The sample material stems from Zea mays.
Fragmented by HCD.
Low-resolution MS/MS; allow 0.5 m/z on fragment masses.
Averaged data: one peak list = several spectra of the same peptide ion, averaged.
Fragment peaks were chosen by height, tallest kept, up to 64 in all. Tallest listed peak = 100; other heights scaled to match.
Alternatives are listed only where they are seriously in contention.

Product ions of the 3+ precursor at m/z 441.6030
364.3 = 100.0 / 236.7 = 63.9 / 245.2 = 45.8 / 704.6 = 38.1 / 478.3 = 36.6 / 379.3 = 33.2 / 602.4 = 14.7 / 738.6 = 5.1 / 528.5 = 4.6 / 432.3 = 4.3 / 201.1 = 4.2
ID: IHLQVIFPISR
Estimated probability: 90%
Molecular formula: C63H103N17O14
Theoretical neutral mass: 1321.7870 Da
Share of listed intensity explained: 62%
Bond coverage: 3 of 10
Residues the ladder does not order: I1-L3, Q4-I6, P8-R11
Peak annotations: 236.7: y4^2+, 364.3: b3, 602.4: y5-NH3, 704.6: b6